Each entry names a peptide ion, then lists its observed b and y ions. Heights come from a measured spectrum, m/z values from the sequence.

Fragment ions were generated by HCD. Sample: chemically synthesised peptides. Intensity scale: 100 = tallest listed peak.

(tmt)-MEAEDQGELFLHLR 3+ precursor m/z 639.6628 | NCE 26
175.119   17.3 (y1);
213.135   11.1 (y3(2+));
269.677   8.6 (y4(2+));
288.203   21.0 (y2);
343.211   22.2 (y5(2+));
361.211   4.9 (b1);
399.753   29.6 (y6(2+));
425.262   48.1 (y3);
464.274   7.4 (y7(2+));
490.253   16.1 (b2);
492.785   21.0 (y8(2+));
538.346   59.3 (y4);
556.814   17.3 (y9(2+));
561.290   37.0 (b3);
614.328   9.9 (y10(2+));
685.414   100.0 (y5);
690.333   69.1 (b4);
714.367   1.2 (y12(2+));
798.498   62.9 (y6);
805.360   67.9 (b5);
815.393   12.3 (b12(2+));
871.935   7.4 (b13(2+));
927.541   17.3 (y7);
933.419   23.5 (b6);
984.562   46.9 (y8);
990.440   19.8 (b7);
1112.621   2.5 (y9);
1119.483   46.9 (b8);
1227.648   2.5 (y10);
1232.567   12.3 (b9);
1379.635   3.7 (b10);
1492.719   2.5 (b11)

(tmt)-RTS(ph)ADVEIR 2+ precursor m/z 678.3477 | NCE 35
175.119   46.0 (y1);
288.203   100.0 (y2);
386.271   17.0 (b1);
417.246   6.0 (y3);
487.319   2.0 (b2);
516.314   56.0 (y4);
534.750   9.0 (b7(2+));
591.292   3.0 (b8(2+));
631.341   5.0 (y5);
702.378   17.0 (y6);
840.381   14.0 (b5);
1068.492   7.0 (b7);
1181.577   3.0 (b8)

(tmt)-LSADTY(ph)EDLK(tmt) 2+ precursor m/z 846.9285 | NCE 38
343.254   50.0 (b1);
376.276   57.0 (y1);
430.286   31.0 (b2);
489.360   100.0 (y2);
501.323   18.0 (b3);
604.387   18.0 (y3);
616.350   63.0 (b4);
717.398   13.0 (b5);
733.429   9.0 (y4);
960.428   4.0 (b6);
976.459   6.0 (y5);
1077.507   15.0 (y6);
1089.470   5.0 (b7);
1192.534   7.0 (y7);
1204.497   28.0 (b8);
1263.571   4.0 (y8);
1317.581   5.0 (b9);
1350.603   10.0 (y9)

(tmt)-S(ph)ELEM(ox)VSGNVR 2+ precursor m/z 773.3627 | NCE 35
175.119   100.0 (y1);
274.187   16.0 (y2);
388.230   10.0 (y3);
397.169   50.0 (b1);
445.252   32.0 (y4);
526.211   19.0 (b2);
532.284   43.0 (y5);
631.352   35.0 (y6);
639.295   37.0 (b3);
768.338   33.0 (b4);
778.388   6.0 (y7);
907.430   7.0 (y8);
915.373   8.0 (b5);
1020.514   9.0 (y9)

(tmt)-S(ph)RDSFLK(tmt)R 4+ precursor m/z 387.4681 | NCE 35
175.119   100.0 (y1);
266.692   14.0 (y2(2+));
323.234   49.0 (y3(2+));
378.168   4.0 (b4(2+));
396.768   51.0 (y4(2+));
440.284   74.0 (y5(2+));
497.798   34.0 (y6(2+))

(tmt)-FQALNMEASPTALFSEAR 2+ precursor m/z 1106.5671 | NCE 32
175.119   33.0 (y1);
246.156   59.0 (y2);
375.199   6.0 (y3);
377.239   82.0 (b1);
462.231   18.0 (y4);
505.297   100.0 (b2);
576.334   97.0 (b3);
609.299   22.0 (y5);
689.418   82.0 (b4);
722.383   16.0 (y6);
793.420   11.0 (y7);
803.461   61.0 (b5);
894.468   4.0 (y8);
934.502   34.0 (b6);
991.521   59.0 (y9);
1063.544   53.0 (b7);
1078.553   39.0 (y10);
1134.582   40.0 (b8);
1149.590   48.0 (y11);
1221.614   43.0 (b9);
1278.632   27.0 (y12);
1409.673   21.0 (y13);
1419.714   6.0 (b11);
1490.751   4.0 (b12);
1523.716   28.0 (y14);
1603.835   4.0 (b13);
1636.800   13.0 (y15);
1707.837   13.0 (y16);
1835.896   5.0 (y17)

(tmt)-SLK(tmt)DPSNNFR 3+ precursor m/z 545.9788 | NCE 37
175.119   14.0 (y1);
317.202   5.0 (b1);
322.187   2.0 (y2);
394.276   5.0 (b3(2+));
430.286   3.0 (b2);
436.230   1.0 (y3);
451.789   100.0 (b4(2+));
500.316   1.0 (b5(2+));
543.832   5.0 (b6(2+));
550.273   1.0 (y4);
600.853   9.0 (b7(2+));
603.825   1.0 (y8(2+));
637.305   1.0 (y5);
657.875   10.0 (b8(2+));
660.367   2.0 (y9(2+));
731.409   5.0 (b9(2+));
734.358   68.0 (y6);
849.385   1.0 (y7)

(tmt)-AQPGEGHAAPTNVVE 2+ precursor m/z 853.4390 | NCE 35
247.129   4.0 (y2);
301.207   10.0 (b1);
429.266   35.0 (b2);
453.735   57.0 (b7(2+));
460.240   1.0 (y4);
489.254   74.0 (b8(2+));
524.772   100.0 (b9(2+));
526.319   1.0 (b3);
573.299   4.0 (b10(2+));
583.340   4.0 (b4);
623.823   9.0 (b11(2+));
658.341   16.0 (y6);
680.844   45.0 (b12(2+));
712.383   17.0 (b5);
729.378   5.0 (y7);
730.378   36.0 (b13(2+));
769.404   18.0 (b6);
779.912   5.0 (b14(2+));
906.463   28.0 (b7);
977.500   40.0 (b8);
1048.537   55.0 (b9);
1277.612   2.0 (y13)

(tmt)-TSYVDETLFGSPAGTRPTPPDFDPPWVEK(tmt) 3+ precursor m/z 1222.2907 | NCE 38
331.218   18.0 (b1);
376.276   40.0 (y1);
418.250   18.0 (b2);
492.789   4.0 (y6(2+));
505.318   22.0 (y2);
581.313   26.0 (b3);
604.387   16.0 (y3);
680.382   14.0 (b4);
778.403   2.0 (y11(2+));
790.466   10.0 (y4);
795.409   36.0 (b5);
887.519   20.0 (y5);
924.451   12.0 (b6);
956.486   5.0 (b16(2+));
984.572   100.0 (y6);
1025.499   10.0 (b7);
1055.536   2.0 (b18(2+));
1138.583   8.0 (b8);
1210.103   5.0 (b21(2+));
1246.667   2.0 (y8);
1285.651   4.0 (b9);
1341.150   10.0 (b23(2+));
1429.705   3.0 (b11)